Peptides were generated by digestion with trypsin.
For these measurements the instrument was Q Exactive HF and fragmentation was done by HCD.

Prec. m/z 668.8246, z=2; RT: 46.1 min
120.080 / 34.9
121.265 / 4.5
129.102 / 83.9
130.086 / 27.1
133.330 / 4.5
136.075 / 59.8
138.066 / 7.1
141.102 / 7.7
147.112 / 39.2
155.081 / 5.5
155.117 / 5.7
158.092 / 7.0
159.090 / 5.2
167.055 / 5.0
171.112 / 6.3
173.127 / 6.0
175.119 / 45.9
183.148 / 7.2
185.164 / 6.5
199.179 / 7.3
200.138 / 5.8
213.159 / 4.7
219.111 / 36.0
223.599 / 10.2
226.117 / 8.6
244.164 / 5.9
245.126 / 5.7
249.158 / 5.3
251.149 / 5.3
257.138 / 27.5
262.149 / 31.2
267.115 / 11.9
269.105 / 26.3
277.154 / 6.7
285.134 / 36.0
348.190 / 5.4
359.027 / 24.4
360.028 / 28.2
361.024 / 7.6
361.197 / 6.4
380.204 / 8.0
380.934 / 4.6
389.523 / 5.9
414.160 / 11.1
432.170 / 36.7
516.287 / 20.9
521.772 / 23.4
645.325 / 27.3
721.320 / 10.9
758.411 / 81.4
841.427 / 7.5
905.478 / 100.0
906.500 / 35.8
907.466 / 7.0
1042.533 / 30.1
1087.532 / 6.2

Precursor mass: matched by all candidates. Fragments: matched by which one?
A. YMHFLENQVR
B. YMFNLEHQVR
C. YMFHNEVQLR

A - YMHFLENQVR. Counting the matched b and y ions gives 8 for A, 3 for B and 4 for C.

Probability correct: 0.99
Peak annotations:
| m/z | ion |
|---|---|
| 905.478 | y(7) |
| 758.411 | y(6) |
| 136.075 | imm. Y |
| 175.119 | y(1) |
| 432.170 | b(3) |
| 285.134 | int HF |
| 120.080 | imm. F |
| 1042.533 | y(8) |
| 257.138 | int HF-CO |
| 645.325 | y(5) |
| 269.105 | int MH |
| 521.772 | y(8)++ |
| 516.287 | y(4) |
| 267.115 | a(2) |
| 414.160 | b(3)-H2O |
| 158.092 | y(1)-NH3 |